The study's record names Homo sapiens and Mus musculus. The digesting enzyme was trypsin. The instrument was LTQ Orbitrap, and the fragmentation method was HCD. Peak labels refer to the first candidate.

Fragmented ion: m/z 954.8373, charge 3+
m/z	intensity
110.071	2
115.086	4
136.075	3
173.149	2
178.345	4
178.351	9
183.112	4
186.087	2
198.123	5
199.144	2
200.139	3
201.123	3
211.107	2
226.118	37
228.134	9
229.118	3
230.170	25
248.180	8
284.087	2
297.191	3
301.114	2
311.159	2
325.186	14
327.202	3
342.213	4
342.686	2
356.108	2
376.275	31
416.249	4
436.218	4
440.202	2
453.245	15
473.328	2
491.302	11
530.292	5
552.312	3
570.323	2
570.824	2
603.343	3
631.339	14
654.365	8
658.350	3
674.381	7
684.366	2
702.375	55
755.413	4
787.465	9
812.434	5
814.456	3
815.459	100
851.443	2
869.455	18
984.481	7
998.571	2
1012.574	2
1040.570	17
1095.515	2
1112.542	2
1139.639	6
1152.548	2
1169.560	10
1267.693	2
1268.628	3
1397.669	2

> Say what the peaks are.
- imm. Y, 136.075
- int. GQ, 186.087
- int. PQ-CO, 198.123
- int. VV, 199.144
- int. QV-CO, 200.139
- int. VE-CO, 201.123
- int. VE-H2O, 211.107
- int. PQ, 226.118
- int. QV, 228.134
- int. VE, 229.118
- whole tag, 230.170
- int. GQD, 301.114
- int. PQV, 325.186
- int. VQV, 327.202
- y1, 376.275
- b1, 416.249
- int. PQVQ, 453.245
- y2, 491.302
- b2, 530.292
- int. PQVQV, 552.312
- a3, 603.343
- b3, 631.339
- y3, 654.365
- a4, 674.381
- b4-H2O, 684.366
- b4, 702.375
- y4, 755.413
- a5, 787.465
- y5, 812.434
- b5, 815.459
- y6-H2O, 851.443
- y6, 869.455
- y7, 984.481
- a7, 1012.574
- b7, 1040.570
- y8-NH3, 1095.515
- y8, 1112.542
- b8, 1139.639
- y9, 1169.560
- b9, 1267.693
- y10, 1268.628
- y11, 1397.669

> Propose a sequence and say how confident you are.
[TMT6plex]-WNTALPQVQVVEVGQDGGTYDK[TMT6plex]
Certainty: high
Alternatives: n/a

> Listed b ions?
b1, b2, b3, b4, b5, b7, b8 and b9.

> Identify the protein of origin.
Rho guanine nucleotide exchange factor 10-like protein (ARHGEF10L, Q9HCE6, Homo sapiens), residues 601 to 622 (shared; other genes: 1).

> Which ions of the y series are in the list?
y1, y2, y3, y4, y5, y6, y7, y8, y9, y10 and y11.